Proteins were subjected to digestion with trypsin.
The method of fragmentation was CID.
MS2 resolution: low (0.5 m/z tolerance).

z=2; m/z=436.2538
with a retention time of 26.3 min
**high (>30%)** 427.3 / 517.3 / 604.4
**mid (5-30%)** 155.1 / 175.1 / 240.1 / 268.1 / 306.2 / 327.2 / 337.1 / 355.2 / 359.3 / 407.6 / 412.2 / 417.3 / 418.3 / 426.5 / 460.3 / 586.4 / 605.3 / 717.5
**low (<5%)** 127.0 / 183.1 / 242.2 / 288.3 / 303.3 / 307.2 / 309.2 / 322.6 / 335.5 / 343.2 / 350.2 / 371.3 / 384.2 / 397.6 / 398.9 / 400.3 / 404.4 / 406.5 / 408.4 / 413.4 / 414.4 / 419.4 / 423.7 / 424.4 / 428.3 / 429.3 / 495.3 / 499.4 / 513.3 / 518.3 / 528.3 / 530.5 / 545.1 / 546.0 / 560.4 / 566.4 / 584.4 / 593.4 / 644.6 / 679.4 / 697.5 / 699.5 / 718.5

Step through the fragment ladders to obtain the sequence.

Converting the precursor at m/z 436.2538 (2+) to neutral mass gives 870.493 Da.

Starting from water plus a proton (19.018), the y series reads from the C-terminus:
y1 175.1: +156.1 = R
y2 288.3: +113.2 = L/I
y3 359.3: +71.0 = A
y4 460.3: +101.0 = T
y5 517.3: +57.0 = G
y6 604.4: +87.1 = S
y7 717.5: +113.1 = L/I
Delta (MH+ - last y): 154.0 = a gap, perhaps G + P

Here is the b series, read from the N-terminus and starting from a proton (1.007):
b2 155.1: +154.1 = a gap, perhaps G + P
b3 268.1: +113.0 = L/I
b4 355.2: +87.1 = S
b5 412.2: +57.0 = G
b ion 697.5: +285.3 = a gap, perhaps E + R, or V + W
Step from the last b ion to MH+ less water: 156.0 = R

That gives <154.1>LSGTALR; these steps do not settle the rest. L stands for leucine or isoleucine, which have the same mass.

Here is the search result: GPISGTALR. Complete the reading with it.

154.1 = GP (calculated 154.074)
Peptide mass: 870.492 Da (calculated).

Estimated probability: 99%
Labelled peaks: [(127.0, "a2+"), (155.1, "b2+"), (175.1, "y1+"), (240.1, "a3+"), (268.1, "b3+"), (288.3, "y2+"), (327.2, "a4+"), (337.1, "b4-H2O+"), (355.2, "b4+"), (359.3, "y3+"), (412.2, "b5+"), (427.3, "precursor-H2O++"), (460.3, "y4+"), (495.3, "b6-H2O+"), (499.4, "y5-H2O+"), (517.3, "y5+"), (518.3, "y5+ iso1"), (586.4, "y6-H2O+"), (604.4, "y6+"), (605.3, "y6+ iso1"), (697.5, "b8+"), (717.5, "y7+"), (718.5, "y7+ iso1")]